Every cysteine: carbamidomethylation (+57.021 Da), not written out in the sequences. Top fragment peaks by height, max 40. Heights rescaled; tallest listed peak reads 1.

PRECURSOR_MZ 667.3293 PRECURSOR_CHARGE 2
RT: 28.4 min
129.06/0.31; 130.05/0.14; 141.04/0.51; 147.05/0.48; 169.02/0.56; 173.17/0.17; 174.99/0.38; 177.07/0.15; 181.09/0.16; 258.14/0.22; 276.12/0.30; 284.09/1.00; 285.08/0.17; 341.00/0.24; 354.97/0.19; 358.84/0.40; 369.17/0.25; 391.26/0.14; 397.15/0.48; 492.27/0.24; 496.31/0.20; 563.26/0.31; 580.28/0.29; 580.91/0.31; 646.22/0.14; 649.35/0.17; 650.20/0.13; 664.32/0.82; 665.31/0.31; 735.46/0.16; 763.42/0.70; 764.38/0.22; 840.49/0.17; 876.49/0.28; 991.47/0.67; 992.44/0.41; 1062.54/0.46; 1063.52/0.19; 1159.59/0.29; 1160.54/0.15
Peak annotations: 276.12: y2 +EK | 391.26: y3 +D | 492.27: y4 +T | 563.26: y5 +A | 664.32: y6 +T | 763.42: y7 +V | 876.49: y8 +L | 991.47: y9 +D | 496.31: y9++ | 1062.54: y10 +A | 1159.59: y11 +P | 580.28: y11++ | 174.99: b2 +SS | 129.06: y1-H2O | 258.14: y2-H2O | 646.22: y6-H2O | 147.05: a2 or y1 | 665.31: y6 13C | 764.38: y7 13C | 992.44: y9 13C | 1063.52: y10 13C | 1160.54: y11 13C
ID: SSPADLVTATDEK
ID confidence: 99%
Modified residues: none; Precursor error: +2.4 ppm; Intensity explained: 58%; Bonds covered: 10 of 12; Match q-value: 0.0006; From protein: Inositol monophosphatase 1 (IMPA1, O77591); Neutral mass: 1332.644 Da; Residues the ladder does not order: E12-K13

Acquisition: Sampled organism(s): Sus scrofa domesticus. The sample: strain: Yorkshire; material: seminal plasma extracellular vesicles; extract: ultracentrifugation-isolated vesicles, urea lysis, FASP trypsin digest. The digestion used trypsin. Instrument: Orbitrap Fusion, HCD. Fragments were measured at unit resolution, so match them within 0.5 m/z.